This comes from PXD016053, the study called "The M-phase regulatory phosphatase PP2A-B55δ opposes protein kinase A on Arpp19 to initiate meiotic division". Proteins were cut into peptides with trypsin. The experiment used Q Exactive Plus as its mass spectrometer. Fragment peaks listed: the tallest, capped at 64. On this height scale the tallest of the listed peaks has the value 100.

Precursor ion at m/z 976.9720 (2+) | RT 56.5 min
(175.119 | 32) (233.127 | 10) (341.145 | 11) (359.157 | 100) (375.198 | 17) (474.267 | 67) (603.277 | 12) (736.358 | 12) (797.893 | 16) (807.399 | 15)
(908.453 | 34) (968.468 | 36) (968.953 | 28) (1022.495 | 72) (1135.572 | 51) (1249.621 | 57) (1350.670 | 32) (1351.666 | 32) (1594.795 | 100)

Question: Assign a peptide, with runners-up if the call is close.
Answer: KDDPFTNLNTAFDVAER (prob. 99%)

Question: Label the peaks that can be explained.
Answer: {"359.157": "b3+", "1594.795": "y14+", "1022.495": "y9+", "474.267": "y4+", "1249.621": "y11+", "1135.572": "y10+", "968.468": "precursor-NH3++", "908.453": "y8+", "1351.666": "y12+ isotope", "1350.670": "y12+", "175.119": "y1+", "375.198": "y3+", "797.893": "y14++", "807.399": "y7+", "736.358": "y6+", "603.277": "b5+", "341.145": "b3-H2O+"}

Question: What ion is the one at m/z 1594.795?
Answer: Assignment for m/z 1594.795: y14+, i.e. the last 14 residues (PFTNLNTAFDVAER), charge 1+.

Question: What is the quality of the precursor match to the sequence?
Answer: The m/z calculates to 976.9711, so the error is +1.0 ppm.

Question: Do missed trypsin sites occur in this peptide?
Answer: 1, namely after K1.